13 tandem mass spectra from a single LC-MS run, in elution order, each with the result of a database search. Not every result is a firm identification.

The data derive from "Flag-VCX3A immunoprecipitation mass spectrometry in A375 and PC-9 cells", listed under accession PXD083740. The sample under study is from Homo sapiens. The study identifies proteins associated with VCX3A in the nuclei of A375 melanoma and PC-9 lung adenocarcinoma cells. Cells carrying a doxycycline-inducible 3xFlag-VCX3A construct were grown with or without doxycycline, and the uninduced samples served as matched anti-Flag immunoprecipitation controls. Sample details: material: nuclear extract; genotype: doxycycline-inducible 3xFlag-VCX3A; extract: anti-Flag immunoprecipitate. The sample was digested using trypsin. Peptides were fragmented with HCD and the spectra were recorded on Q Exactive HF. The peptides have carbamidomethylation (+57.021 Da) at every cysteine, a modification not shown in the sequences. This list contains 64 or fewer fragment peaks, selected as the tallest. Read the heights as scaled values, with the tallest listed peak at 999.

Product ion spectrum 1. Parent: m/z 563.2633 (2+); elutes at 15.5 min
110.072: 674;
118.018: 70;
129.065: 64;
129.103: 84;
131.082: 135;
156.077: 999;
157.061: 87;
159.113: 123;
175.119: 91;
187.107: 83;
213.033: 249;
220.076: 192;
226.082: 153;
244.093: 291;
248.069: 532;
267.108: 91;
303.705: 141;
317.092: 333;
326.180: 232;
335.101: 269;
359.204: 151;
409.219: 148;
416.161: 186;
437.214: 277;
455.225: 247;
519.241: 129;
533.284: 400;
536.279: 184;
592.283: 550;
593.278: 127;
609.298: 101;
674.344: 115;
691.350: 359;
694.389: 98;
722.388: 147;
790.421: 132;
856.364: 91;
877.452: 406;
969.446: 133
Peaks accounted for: none made
Proposed peptide: no confident match

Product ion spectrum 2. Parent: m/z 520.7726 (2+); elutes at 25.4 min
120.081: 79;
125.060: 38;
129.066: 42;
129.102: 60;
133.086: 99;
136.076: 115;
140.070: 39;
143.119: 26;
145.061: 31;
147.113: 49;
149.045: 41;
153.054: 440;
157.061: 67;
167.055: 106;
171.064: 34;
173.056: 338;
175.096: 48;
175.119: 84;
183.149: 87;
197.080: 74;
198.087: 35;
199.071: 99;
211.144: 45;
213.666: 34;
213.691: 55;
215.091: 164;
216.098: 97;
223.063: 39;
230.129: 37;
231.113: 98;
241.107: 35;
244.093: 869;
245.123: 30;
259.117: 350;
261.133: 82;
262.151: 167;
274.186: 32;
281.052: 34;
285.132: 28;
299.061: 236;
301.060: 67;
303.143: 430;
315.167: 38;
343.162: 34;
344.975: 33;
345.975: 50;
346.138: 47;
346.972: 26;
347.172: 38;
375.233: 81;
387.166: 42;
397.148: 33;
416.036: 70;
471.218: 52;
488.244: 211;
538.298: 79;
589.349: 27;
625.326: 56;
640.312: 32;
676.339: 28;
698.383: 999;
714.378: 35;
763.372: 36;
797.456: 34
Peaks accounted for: 175.119 is y_1 +R, 262.151 is y_2 +S, 488.244 is y_4 +PE, 698.383 is y_6 +PL, 797.456 is y_7 +V, 173.056 is b_2 +DG, 244.093 is b_3 +A, 343.162 is b_4 +V, 245.123 is y_2-NH3, 471.218 is y_4-NH3, 145.061 is a_2, 216.098 is a_3, 315.167 is a_4, 129.066 is int(GA), 183.149 is int(PL-CO), 211.144 is int(PL)
Proposed peptide: DGAVPLPESR - 99%
Explained intensity: 45% | Protein's organism: Homo sapiens

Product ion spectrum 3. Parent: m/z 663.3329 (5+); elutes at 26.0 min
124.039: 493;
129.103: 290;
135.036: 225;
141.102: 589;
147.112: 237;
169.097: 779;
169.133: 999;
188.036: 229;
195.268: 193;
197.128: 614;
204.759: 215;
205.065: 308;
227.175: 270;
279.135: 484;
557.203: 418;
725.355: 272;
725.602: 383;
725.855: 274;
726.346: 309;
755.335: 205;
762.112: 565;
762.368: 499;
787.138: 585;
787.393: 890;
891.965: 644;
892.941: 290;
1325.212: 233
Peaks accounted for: none made
Proposed peptide: no reliable match

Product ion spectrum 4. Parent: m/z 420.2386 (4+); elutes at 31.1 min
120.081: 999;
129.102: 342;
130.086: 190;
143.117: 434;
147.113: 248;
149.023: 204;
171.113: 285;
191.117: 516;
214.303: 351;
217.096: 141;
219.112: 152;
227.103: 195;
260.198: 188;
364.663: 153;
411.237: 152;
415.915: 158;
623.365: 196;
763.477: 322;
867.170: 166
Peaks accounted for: 147.113 is y_1 +K, 260.198 is y_2 +L, 763.477 is y_7, 623.365 is y_11^2+, 415.915 is y_11^3+, 171.113 is b_2 +VA, 129.102 is y_1-H2O, 130.086 is y_1-NH3, 143.117 is a_2, 191.117 is int(AF-CO), 219.112 is int(AF), 227.103 is int(PE), 120.081 is F immonium
Proposed peptide: VAFDPEQKPLHGVLK - 85%
Explained intensity: 78% | Protein's organism: Homo sapiens

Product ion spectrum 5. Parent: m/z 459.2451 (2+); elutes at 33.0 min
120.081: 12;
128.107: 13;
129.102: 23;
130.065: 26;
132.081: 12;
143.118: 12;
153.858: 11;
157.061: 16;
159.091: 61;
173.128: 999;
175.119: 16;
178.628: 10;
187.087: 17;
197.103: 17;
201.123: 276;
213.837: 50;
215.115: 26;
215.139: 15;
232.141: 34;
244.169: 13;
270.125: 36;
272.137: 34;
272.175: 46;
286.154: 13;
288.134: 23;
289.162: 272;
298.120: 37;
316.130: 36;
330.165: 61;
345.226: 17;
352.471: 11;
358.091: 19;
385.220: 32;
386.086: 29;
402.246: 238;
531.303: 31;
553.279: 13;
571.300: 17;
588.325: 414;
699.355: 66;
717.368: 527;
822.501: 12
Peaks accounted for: none made
Proposed peptide: no confident match

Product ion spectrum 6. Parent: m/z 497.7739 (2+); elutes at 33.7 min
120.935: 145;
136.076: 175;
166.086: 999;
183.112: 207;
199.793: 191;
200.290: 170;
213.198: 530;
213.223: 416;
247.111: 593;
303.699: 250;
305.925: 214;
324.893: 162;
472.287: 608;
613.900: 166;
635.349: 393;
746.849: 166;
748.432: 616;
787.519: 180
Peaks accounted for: 472.287 is y_4, 635.349 is y_5 +Y, 748.432 is y_6 +L, 247.111 is b_2 +VM(+15.99), 183.112 is b_2-CH4SO, 136.076 is Y immonium
Proposed peptide: VM(+15.99)LYPSRI - 85%
Explained intensity: 42% | Protein's organism: Homo sapiens

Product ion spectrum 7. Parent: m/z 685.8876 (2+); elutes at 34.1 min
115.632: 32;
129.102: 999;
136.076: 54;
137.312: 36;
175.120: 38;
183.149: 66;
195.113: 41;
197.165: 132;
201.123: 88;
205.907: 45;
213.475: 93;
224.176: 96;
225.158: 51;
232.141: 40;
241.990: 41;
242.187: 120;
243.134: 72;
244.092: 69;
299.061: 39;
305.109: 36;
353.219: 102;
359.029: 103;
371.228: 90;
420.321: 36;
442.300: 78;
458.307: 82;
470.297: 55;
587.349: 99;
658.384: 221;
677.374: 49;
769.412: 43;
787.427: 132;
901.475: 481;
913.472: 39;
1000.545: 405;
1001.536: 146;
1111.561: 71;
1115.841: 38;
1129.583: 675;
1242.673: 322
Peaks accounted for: 175.120 is y_1 +R, 232.141 is y_2 +G, 1000.545 is y_9, 1129.583 is y_10 +E, 1242.673 is y_11 +I, 242.187 is b_2 +KI, 371.228 is b_3 +E, 224.176 is b_2-H2O, 225.158 is b_2-NH3, 353.219 is b_3-H2O, 677.374 is prec-NH3^2+
Proposed peptide: KIEKEAAQLQGR - 60%; alternatively KLEEVVIEHFK - 15%
Different peptides fit this precursor.

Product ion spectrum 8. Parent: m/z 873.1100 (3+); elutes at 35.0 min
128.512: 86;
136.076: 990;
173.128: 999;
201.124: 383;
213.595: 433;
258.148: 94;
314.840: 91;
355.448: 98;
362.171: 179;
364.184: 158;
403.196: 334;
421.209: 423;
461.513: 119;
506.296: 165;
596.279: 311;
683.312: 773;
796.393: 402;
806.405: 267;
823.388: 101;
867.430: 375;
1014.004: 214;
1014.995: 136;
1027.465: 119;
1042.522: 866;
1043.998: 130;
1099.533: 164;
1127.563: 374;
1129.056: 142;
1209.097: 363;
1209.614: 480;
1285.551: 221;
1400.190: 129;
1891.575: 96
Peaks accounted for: 596.279 is y_6, 683.312 is y_7 +S, 796.393 is y_8 +I, 867.430 is y_9 +A, 1027.465 is y_10 +C, 1285.551 is y_14, 1014.004 is y_21^2+, 1042.522 is y_22^2+ +G, 1127.563 is y_24^2+ +GL, 1209.097 is y_25^2+ +Y, 806.405 is y_25^3+, 201.124 is b_2 +SL, 364.184 is b_3 +Y, 421.209 is b_4 +G, 403.196 is b_4-H2O, 173.128 is a_2, 136.076 is Y immonium
Proposed peptide: SLYGLGGSKRISIGGGSCAISGGYGSR - 90%
Explained intensity: 74%

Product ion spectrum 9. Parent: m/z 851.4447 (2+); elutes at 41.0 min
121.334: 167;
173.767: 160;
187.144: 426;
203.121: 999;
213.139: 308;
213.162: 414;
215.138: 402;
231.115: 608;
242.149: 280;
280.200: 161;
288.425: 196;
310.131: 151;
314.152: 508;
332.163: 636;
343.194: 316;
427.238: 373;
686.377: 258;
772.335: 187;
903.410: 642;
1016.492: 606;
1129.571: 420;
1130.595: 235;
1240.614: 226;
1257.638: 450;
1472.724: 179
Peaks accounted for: 903.410 is y_7, 1016.492 is y_8 +L, 1129.571 is y_9 +L, 1257.638 is y_10 +Q, 231.115 is b_2 +MV, 332.163 is b_3 +T, 686.377 is b_6 +LQL, 772.335 is y_6-NH3, 1240.614 is y_10-NH3, 314.152 is b_3-H2O, 427.238 is b_4-H2O, 203.121 is a_2, 187.144 is int(TL-CO), 215.138 is int(TL), 242.149 is int(LQ), 343.194 is int(TLQ)
Proposed peptide: MVTLQLLNQQEQEK - 90%
Explained intensity: 79% | Protein's organism: Homo sapiens

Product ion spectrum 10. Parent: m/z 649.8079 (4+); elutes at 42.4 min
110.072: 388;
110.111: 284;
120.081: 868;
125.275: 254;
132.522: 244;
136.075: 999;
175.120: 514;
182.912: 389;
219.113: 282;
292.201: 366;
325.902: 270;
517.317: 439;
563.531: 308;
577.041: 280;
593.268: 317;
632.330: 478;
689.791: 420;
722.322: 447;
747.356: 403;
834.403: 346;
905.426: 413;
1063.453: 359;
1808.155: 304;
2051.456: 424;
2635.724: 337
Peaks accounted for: none made
Proposed peptide: no confident match

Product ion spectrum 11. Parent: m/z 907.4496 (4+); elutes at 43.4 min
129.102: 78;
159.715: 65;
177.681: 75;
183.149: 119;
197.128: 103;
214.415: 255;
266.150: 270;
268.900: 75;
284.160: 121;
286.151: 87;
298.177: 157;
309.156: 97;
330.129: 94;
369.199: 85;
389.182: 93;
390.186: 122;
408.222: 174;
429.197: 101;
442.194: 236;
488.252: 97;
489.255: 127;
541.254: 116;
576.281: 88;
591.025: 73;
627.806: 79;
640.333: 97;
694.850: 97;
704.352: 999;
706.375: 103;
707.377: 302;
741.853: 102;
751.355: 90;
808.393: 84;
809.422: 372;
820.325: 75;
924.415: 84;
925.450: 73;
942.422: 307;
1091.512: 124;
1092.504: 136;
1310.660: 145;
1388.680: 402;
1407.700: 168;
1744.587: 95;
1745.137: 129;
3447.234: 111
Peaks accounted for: 369.199 is y_3 +GHR, 1310.660 is y_12, 1407.700 is y_13 +P, 704.352 is y_13^2+, 809.422 is y_15^2+ +PL, 286.151 is b_2 +ER, 741.853 is b_13^2+, 924.415 is b_8-H2O, 266.150 is int(VPS-H2O), 284.160 is int(VPS), 330.129 is int(EEA), 429.197 is int(VEEA), 442.194 is int(PSEQ), 640.333 is int(PSEQVV)
Proposed peptide: ERPESPM(+15.99)VPSEQVVEEAVPLPPQALTTSQDGHR - 60%

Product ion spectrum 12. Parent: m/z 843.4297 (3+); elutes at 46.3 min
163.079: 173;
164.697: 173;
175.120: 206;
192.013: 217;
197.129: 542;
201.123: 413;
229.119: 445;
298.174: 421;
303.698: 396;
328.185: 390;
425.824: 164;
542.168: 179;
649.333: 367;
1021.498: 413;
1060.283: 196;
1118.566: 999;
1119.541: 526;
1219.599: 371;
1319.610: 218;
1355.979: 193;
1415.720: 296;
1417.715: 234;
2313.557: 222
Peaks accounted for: none made
Proposed peptide: unknown

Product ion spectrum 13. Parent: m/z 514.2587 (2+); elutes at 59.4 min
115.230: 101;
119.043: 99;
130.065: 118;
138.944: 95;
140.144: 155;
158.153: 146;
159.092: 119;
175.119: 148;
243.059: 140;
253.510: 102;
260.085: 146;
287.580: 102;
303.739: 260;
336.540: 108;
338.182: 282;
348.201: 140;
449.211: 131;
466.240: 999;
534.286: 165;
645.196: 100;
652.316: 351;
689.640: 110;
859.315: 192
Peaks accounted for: none made
Proposed peptide: not identified